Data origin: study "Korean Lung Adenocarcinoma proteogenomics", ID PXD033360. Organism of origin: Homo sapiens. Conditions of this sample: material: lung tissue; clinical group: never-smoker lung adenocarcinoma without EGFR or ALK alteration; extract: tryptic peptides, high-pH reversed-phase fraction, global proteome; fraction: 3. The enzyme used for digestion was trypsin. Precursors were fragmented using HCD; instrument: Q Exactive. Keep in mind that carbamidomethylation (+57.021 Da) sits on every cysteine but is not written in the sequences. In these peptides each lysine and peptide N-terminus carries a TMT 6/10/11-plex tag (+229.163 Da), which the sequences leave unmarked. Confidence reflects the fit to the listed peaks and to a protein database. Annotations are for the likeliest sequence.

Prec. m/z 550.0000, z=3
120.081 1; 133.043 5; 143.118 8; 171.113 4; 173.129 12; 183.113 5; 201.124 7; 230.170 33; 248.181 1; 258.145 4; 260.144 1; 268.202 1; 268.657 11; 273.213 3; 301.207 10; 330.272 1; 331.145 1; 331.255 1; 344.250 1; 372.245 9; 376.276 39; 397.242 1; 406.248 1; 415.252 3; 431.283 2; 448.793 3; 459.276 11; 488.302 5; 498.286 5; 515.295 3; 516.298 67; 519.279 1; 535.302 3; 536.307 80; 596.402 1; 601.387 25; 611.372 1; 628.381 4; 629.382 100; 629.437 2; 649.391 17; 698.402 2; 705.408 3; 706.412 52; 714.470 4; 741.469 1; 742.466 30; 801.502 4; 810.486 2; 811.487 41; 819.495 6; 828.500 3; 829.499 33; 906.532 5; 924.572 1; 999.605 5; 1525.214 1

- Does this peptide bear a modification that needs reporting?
  The answer is no.

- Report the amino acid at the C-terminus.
  Lysine (K).

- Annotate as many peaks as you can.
  376.276: y1
536.307: y2
268.657: y2(2+)
649.391: y3
706.412: y4
819.495: y5
906.532: y6
397.242: y9(3+)
301.207: b1
372.245: b2
459.276: b3
516.298: b4
629.382: b5
742.466: b6
829.499: b7
999.605: b9
519.279: y2-NH3
260.144: y2-NH3(2+)
498.286: b4-H2O
611.372: b5-H2O
811.487: b7-H2O
924.572: b8-H2O
273.213: a1
344.250: a2
431.283: a3
488.302: a4
601.387: a5
714.470: a6
801.502: a7
143.118: GL-CO internal
171.113: GL internal
173.129: LS-CO internal
183.113: LS-H2O internal
201.124: LS internal
258.145: SGL internal
331.145: GLC internal
133.043: immonium C(cam)
230.170: whole tag

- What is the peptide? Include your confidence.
  AASGLLSIGLCK
Match probability: 0.99